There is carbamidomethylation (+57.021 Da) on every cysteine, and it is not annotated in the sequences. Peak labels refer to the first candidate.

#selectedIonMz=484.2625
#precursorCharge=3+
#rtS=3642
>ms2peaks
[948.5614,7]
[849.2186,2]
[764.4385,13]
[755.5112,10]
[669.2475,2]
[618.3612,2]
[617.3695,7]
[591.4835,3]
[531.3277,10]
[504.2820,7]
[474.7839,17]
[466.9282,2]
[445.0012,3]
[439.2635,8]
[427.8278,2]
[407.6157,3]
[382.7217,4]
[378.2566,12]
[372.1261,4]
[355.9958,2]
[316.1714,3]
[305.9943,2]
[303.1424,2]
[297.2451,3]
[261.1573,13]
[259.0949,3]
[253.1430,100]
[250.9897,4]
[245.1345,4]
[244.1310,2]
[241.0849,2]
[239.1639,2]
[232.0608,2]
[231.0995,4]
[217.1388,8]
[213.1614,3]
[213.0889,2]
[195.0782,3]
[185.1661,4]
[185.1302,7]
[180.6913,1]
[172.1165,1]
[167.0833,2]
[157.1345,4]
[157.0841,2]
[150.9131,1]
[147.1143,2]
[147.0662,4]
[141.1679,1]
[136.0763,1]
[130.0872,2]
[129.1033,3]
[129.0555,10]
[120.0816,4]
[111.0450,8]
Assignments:
120.0816 immonium F
129.1033 y1-H2O
130.0872 y1-NH3
147.1143 y1
231.0995 a2
241.0849 b2-H2O
244.1310 y2-NH3
259.0949 b2
261.1573 y2
316.1714 internal MLA
372.1261 b3-H2O
382.7217 y6++
439.2635 y7++
474.7839 y8++
504.2820 y4
531.3277 y9++
617.3695 y5
764.4385 y6
948.5614 y8
Possible identities:
1. EEMLALFLKDNK - very strong, 99%
Mods: none
Chemical formula: C65H107N15O20S
Protein: GRB10-interacting GYF protein 2 (GIGYF2, Q6Y7W6)
Location: 46-57
Organism: Homo sapiens
Neutral mass: 1449.766 Da

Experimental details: The sample analysed here came from Homo sapiens. Protease for the digest: trypsin. Fragment ions were generated by HCD.